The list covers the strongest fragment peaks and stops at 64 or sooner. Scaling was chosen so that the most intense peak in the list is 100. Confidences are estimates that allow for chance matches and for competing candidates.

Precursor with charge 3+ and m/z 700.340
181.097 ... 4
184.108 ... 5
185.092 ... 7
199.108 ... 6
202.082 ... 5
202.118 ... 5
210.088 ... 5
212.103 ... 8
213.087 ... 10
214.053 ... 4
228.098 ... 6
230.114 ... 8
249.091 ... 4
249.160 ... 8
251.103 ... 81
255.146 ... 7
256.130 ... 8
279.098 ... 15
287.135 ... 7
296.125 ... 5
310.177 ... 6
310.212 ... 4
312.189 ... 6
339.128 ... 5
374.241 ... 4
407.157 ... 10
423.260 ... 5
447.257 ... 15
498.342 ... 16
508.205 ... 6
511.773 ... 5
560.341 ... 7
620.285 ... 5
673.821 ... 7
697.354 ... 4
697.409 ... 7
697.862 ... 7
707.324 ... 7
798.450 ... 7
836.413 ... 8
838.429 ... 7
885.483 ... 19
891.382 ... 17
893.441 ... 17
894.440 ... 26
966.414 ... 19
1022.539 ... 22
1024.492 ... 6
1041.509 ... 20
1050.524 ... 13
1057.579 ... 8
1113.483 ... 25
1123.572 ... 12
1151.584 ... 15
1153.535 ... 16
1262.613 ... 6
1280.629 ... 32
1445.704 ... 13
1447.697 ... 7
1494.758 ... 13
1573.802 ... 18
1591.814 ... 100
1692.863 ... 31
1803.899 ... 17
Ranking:
1. DYQTPTIEEHSTHLSNVK (confidence 0.99)
Mods: none
Chemical formula: C90H139N25O33
Calculated mass: 2097.9967 Da
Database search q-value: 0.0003
Species: Saccharomyces cerevisiae
Measured neutral mass: 2097.998 Da
Fragment annotation:
* 447.257 = y4
* 560.341 = y5
* 798.450 = y7
* 885.483 = y8
* 1022.539 = y9
* 511.773 = y9^2
* 1151.584 = y10
* 1280.629 = y11
* 697.354 = y12^2
* 1494.758 = y13
* 1591.814 = y14
* 1692.863 = y15
* 279.098 = b2
* 407.157 = b3
* 508.205 = b4
* 1262.613 = y11-H2O
* 1573.802 = y14-H2O
* 838.429 = y15-NH3^2
* 1803.899 = y16-NH3
* 251.103 = a2
* 181.097 = internal-TP-H2O
* 199.108 = internal-TP
* 202.082 = internal-SN
* 202.118 = internal-QT-CO
* 212.103 = internal-QT-H2O
* 230.114 = internal-QT
* 697.862 = y12^2 13C

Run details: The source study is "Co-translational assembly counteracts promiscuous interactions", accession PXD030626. Source organism: Saccharomyces cerevisiae. Sample conditions: material: affinity pull-down eluate. Protease used: trypsin. The measurements were made on Orbitrap Fusion Lumos. Where isotope peaks gave a fragment's charge, it was converted to its singly charged m/z.